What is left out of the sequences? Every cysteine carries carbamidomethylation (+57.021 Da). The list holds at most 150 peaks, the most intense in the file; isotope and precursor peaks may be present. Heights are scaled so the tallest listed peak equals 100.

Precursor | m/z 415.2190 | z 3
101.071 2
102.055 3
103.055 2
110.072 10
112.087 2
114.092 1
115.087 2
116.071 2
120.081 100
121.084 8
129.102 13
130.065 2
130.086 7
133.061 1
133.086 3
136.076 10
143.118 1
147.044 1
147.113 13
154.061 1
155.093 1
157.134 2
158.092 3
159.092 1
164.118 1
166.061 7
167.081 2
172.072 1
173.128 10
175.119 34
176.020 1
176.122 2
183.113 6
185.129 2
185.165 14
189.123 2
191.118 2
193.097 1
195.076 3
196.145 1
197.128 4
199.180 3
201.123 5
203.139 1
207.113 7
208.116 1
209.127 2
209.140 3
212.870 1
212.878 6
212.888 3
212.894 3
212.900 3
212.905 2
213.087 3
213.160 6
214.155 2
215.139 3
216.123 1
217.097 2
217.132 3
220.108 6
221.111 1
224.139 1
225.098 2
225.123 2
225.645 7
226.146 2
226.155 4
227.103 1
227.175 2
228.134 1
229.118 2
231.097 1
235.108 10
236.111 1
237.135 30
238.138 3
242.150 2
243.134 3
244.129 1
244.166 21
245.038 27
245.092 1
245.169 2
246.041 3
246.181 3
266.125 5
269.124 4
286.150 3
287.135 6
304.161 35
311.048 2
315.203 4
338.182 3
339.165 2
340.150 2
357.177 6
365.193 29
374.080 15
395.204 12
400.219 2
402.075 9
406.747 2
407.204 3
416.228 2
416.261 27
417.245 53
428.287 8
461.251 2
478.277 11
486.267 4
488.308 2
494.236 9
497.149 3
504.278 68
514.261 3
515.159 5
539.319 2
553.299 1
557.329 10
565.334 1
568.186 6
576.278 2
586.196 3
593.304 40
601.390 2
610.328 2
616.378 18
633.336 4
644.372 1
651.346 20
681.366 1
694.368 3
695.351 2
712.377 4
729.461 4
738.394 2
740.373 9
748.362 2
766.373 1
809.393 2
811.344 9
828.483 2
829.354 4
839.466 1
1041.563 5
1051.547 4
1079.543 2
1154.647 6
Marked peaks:
y1 +R	175.119
y2 +E	304.161
y3 +L	417.245
y3++	209.127
y4 +S	504.278
y5 +F	651.346
y6 +D	766.373
b2 +VH	237.135
b3 +Q	365.193
b4 +L	478.277
b5 +D	593.304
b6 +F	740.373
y1-NH3	158.092
y2-H2O	286.150
y2-NH3	287.135
y3-NH3	400.219
y4-H2O	486.267
y4-NH3++	244.129
y5-H2O	633.336
y6-H2O	748.362
b4-NH3	461.251
b5-NH3	576.278
b7-H2O	809.393
a2	209.140
a6	712.377
int. SL-CO	173.128
int. SL-H2O	183.113
int. SL	201.123
int. FS-CO	207.113
int. QL-CO	214.155
int. LE-CO	215.139
int. FS-H2O	217.097
int. LE-H2O	225.123
int. LD	229.118
int. FS	235.108
int. QL	242.150
int. LE	243.134
int. HQ	266.125
int. QLD	357.177
int. HQLD	494.236
imm(Q)	101.071
imm(E)	102.055
imm(H)	110.072
imm(R-NH3)	112.087
imm(F)	120.081
imm(F) 13C	121.084
y1 13C	176.122
int. FS-CO 13C	208.116
int. FS 13C	236.111
b2 13C	238.138
Ranked matches:
- VHQLDFSLER: 99%
Monoisotopic mass: 1242.6357 Da
Precursor error: -0.4 ppm
Matched intensity: 58%
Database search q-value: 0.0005
Protein match: Uncharacterized protein LOC104233798 (LOC104233798, A0A1U7XF27)
Observed mass: 1242.635 Da
Order not shown by the fragments: V1-H2

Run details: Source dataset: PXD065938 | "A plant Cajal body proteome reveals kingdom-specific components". Sample species: Nicotiana benthamiana. Experimental condition: material: leaf; extract: streptavidin-enriched biotinylated proteins; treatment: biotin labelling; method: Q Exactive HF, top7; pooled peak list. Peptides were produced with trypsin as the protease. Processing: isotope clusters collapsed and converted to charge 1; other peaks left as measured.